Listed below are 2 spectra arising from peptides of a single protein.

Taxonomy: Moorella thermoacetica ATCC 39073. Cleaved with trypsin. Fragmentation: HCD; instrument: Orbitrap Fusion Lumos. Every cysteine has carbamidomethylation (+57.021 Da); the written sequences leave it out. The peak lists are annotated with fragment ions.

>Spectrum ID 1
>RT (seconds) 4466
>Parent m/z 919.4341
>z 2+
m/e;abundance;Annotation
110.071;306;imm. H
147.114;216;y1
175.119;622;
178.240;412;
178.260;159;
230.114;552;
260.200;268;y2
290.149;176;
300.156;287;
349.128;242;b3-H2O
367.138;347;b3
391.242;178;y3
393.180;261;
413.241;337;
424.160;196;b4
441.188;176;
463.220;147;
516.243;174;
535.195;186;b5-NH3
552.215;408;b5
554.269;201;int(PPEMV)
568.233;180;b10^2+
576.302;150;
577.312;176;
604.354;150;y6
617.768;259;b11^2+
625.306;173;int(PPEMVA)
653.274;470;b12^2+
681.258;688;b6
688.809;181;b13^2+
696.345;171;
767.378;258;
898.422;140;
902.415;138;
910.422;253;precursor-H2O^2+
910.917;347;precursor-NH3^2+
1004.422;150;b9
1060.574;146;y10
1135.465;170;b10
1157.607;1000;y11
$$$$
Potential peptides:
1. DNHGQEPPEMVAAAMLK | firm

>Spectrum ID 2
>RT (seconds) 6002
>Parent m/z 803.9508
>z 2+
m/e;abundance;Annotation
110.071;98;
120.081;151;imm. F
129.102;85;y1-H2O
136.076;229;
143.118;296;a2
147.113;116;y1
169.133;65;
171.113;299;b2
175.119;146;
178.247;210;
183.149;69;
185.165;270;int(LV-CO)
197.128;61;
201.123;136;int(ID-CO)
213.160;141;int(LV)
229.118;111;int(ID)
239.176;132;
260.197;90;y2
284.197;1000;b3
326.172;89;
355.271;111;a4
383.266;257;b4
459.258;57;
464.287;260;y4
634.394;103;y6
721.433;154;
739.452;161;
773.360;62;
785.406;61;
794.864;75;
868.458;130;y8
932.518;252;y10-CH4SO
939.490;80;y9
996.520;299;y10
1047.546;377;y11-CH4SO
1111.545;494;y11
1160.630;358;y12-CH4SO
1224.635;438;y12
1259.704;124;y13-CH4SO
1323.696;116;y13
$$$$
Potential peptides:
1. GILVIDGAM[Oxidation]SGIGFLK | firm

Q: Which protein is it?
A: 2,5-dihydroxypyridine 5,6-dioxygenase (Moth_2293, Q2RG59).

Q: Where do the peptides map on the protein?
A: DNHGQEPPEMVAAAMLK (59-75), GILVIDGAMSGIGFLK (193-208).

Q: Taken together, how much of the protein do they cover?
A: 33 of 309 residues, which is 11%.